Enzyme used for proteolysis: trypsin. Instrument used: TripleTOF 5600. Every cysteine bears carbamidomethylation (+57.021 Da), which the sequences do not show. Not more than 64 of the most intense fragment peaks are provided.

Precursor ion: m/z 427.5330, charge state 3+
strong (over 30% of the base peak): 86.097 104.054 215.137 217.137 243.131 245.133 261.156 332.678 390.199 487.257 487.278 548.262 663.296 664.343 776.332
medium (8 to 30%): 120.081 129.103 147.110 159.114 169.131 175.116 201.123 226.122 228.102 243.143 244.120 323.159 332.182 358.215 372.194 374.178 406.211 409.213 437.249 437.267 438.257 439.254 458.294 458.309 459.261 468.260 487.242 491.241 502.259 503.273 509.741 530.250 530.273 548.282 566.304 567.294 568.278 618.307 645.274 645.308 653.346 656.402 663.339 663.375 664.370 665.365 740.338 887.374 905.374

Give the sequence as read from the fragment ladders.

The uncharged mass of the precursor at m/z 427.5330 (3+) is 1279.577 Da.

y series, read from the C-terminus, beginning at water plus a proton (19.018):
y1 147.110: +128.092 = K
y2 261.156: +114.046 = N
y3 390.199: +129.043 = E
y4 491.241: +101.042 = T
y5 548.262: +57.021 = G
y6 663.296: +115.034 = D
What is left from the last y ion to MH+: 617.29 = a stretch that the mass alone does not identify

The b ions, taken from the N-terminus, build up from a proton (1.007):
b2 245.133: +244.126 = possibly F + P, or L/I + M
b3 358.215: +113.082 = L/I
b4 487.257: +129.042 = E
b5 618.307: +131.050 = M

These steps get as far as {244.126}LEMDGTENK, leaving the gaps open. L stands for leucine or isoleucine, which have the same mass.

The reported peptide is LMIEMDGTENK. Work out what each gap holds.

LM weighs 244.125, for the gap of 244.126.
Peptide mass: 1279.579 Da (calculated).

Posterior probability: 99%
Fragment annotation:
86.097: immonium L/I
104.054: immonium M
129.103: y1-H2O
147.110: y1
217.137: a2
243.143: y2-H2O
245.133: b2
261.156: y2
358.215: b3
372.194: y3-H2O
390.199: y3
459.261: a4
487.257: b4
491.241: y4
530.250: y5-H2O
548.262: y5
618.307: b5
645.274: y6-H2O
663.296: y6
776.332: y7-H2O
905.374: y8-H2O